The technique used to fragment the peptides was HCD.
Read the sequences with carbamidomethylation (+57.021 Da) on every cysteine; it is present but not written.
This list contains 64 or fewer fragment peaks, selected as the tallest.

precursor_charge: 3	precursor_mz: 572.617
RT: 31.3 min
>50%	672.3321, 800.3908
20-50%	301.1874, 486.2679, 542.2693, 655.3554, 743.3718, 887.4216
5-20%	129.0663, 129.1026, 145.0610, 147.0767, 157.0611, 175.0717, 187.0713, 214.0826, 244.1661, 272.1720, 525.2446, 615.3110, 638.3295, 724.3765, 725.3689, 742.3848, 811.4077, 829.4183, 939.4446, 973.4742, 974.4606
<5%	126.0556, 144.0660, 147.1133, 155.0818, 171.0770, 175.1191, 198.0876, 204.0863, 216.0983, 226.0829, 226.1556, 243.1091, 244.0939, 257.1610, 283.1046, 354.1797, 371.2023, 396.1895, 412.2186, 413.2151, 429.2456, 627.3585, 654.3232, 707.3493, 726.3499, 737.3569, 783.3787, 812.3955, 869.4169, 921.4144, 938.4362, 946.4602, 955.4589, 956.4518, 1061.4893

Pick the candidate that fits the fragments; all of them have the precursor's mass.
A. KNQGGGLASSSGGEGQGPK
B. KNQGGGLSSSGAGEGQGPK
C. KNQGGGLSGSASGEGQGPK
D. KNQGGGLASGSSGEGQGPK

Candidate B, KNQGGGLSSSGAGEGQGPK. Matched b and y ion counts: 12 for A, 19 for B, 14 for C and 12 for D.

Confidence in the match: near certain, 99%
Ion assignments: 129.0663: internal-GA | 129.1026: y1-H2O | 145.0610: internal-SG | 147.0767: internal-SS-CO | 147.1133: y1 | 155.0818: internal-GP | 157.0611: internal-SS-H2O | 175.0717: internal-SS | 187.0713: internal-GE | 198.0876: internal-SGA-H2O | 216.0983: internal-SGA | 226.0829: internal-GEG-H2O | 226.1556: y2-H2O | 243.1091: internal-NQ | 244.0939: internal-GEG | 244.1661: y2 | 301.1874: y3 | 354.1797: b3-NH3 | 371.2023: b3 | 412.2186: y4-NH3 | 429.2456: y4 | 486.2679: y5 | 525.2446: b6-NH3 | 542.2693: b6 | 615.3110: y6 | 627.3585: a7 | 638.3295: b7-NH3 | 654.3232: y7-H2O | 655.3554: b7 | 672.3321: y7 | 724.3765: b8-H2O | 726.3499: y8-NH3 | 737.3569: y17²⁺ | 742.3848: b8 | 743.3718: y8 | 800.3908: y9 | 811.4077: b9-H2O | 812.3955: b9-NH3 | 829.4183: b9 | 869.4169: y10-H2O | 887.4216: y10 | 955.4589: b11-H2O | 956.4518: b11-NH3 | 973.4742: b11 | 974.4606: y11 | 1061.4893: y12